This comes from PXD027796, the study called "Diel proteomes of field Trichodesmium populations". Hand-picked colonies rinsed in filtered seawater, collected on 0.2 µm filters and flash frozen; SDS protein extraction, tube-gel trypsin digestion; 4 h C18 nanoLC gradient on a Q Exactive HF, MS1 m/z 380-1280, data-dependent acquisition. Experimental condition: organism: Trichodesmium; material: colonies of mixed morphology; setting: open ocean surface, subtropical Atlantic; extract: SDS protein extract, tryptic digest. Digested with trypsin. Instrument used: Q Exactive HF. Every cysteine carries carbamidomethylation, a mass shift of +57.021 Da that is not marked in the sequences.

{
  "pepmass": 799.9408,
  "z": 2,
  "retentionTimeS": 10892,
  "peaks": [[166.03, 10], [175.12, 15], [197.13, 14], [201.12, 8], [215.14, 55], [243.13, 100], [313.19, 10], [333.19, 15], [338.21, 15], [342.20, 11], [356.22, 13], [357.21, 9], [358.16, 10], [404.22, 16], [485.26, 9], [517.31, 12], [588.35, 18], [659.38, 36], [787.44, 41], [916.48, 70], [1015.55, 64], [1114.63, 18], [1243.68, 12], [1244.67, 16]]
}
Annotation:
175.12  y1+
215.14  a2+
243.13  b2+
333.19  y3+
338.21  b3-H2O+
342.20  internal IEV
356.22  b3+
404.22  y4+
485.26  b4+
517.31  y5+
588.35  y6+
659.38  y7+
787.44  y8+
916.48  y9+
1015.55  y10+
1114.63  y11+
1243.68  y12+
Best match: EIIEVVEQAAIASAR, probability 99%
PTMs: none
Calculated mass: 1597.8675 Da
Error: -0.3 ppm
Explained intensity: 87%
Cleavages seen: 12 of 14
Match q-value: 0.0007
Neutral mass: 1597.867 Da
Stretches of unproven order: E1-I2, S13-A14